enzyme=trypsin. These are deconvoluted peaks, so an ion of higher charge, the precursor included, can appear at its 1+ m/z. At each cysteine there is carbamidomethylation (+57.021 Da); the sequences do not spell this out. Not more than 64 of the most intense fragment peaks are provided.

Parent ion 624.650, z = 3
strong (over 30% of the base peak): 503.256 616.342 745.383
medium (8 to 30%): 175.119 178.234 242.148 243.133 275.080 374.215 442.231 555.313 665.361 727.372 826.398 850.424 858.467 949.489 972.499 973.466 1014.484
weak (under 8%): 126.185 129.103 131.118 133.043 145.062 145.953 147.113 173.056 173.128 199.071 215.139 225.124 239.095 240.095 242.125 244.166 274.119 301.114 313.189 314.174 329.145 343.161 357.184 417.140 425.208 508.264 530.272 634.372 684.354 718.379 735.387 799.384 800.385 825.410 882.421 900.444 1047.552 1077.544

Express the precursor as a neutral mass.
1870.928 Da, from (m/z − 1.00728) × 3.

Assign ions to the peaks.
175.119 y1 +R | 374.215 y3 +AQ | 503.256 y4 +E | 616.342 y5 +L | 745.383 y6 +E | 858.467 y7 +I | 972.499 y8 +N | 242.148 b2 +IQ | 313.189 b3 +A | 442.231 b4 +E | 555.313 b5 +L | 684.354 b6 +E | 799.384 b7 +D | 900.444 b8 +T | 1014.484 b9 +N | 357.184 y3-NH3 | 727.372 y6-H2O | 225.124 b2-NH3 | 425.208 b4-NH3 | 882.421 b8-H2O | 215.139 int EL-CO | 243.133 int EL | 329.145 int QAE

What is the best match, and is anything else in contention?
#1 IQAELEDTNIELEAQR | 99%

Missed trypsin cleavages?
Missed cleavages: none.

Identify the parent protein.
Myosin heavy chain, non-muscle isoform X1 (LOC113492215, A0A7E5VAS2, Trichoplusia ni), residues 1422 to 1437.